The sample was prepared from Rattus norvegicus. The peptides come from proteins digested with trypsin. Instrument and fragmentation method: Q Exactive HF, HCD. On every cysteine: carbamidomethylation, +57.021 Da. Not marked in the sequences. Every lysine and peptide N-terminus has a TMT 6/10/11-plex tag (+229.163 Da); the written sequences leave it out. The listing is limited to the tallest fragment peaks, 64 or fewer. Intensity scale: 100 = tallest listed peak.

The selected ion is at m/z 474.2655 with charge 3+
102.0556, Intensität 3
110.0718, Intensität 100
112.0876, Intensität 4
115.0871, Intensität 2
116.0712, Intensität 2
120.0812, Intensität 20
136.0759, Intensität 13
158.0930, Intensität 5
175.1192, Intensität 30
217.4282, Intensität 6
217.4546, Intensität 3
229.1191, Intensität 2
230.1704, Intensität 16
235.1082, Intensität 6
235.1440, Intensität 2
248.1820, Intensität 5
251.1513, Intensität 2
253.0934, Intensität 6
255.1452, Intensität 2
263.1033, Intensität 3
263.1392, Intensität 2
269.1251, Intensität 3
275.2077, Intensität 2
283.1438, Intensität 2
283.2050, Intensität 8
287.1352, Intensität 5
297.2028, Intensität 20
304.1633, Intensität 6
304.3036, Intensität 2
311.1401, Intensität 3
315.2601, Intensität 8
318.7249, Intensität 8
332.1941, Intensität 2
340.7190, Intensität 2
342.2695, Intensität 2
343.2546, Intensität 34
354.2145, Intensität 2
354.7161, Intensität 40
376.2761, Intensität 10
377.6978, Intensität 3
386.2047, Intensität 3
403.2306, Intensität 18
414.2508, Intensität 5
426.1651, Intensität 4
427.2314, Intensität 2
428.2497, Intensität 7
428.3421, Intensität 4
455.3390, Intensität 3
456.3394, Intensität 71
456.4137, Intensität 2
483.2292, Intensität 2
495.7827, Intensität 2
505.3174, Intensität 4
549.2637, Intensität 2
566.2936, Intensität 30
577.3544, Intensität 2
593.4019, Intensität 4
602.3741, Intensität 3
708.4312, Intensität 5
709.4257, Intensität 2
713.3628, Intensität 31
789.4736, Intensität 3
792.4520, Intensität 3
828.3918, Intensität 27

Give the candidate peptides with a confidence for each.
ILHDFYVER (confidence 99%)

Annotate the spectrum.
m/z 102.0556: immonium E
m/z 110.0718: immonium H
m/z 112.0876: immonium R-NH3
m/z 120.0812: immonium F
m/z 136.0759: immonium Y
m/z 158.0930: y1-NH3
m/z 175.1192: y1
m/z 229.1191: int VE
m/z 230.1704: whole tag
m/z 235.1082: int DF-CO
m/z 235.1440: int YV-CO
m/z 251.1513: int LH
m/z 253.0934: int HD
m/z 263.1033: int DF
m/z 263.1392: int YV
m/z 283.1438: int FY-CO
m/z 287.1352: y2-NH3
m/z 297.2028: b3^2
m/z 304.1633: y2
m/z 311.1401: int FY
m/z 315.2601: a1
m/z 343.2546: b1
m/z 354.7161: b4^2
m/z 386.2047: y3-NH3
m/z 403.2306: y3
m/z 426.1651: int DFY
m/z 428.2497: b5^2
m/z 428.3421: a2
m/z 456.3394: b2
m/z 483.2292: y7^2
m/z 549.2637: y4-NH3
m/z 566.2936: y4
m/z 593.4019: b3
m/z 708.4312: b4
m/z 713.3628: y5
m/z 828.3918: y6

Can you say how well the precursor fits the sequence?
theoretical_mz=474.2644; error=+2.3 ppm.

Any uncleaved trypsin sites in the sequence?
No missed sites.

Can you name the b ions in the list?
b1, b2, b3, b4 and b5.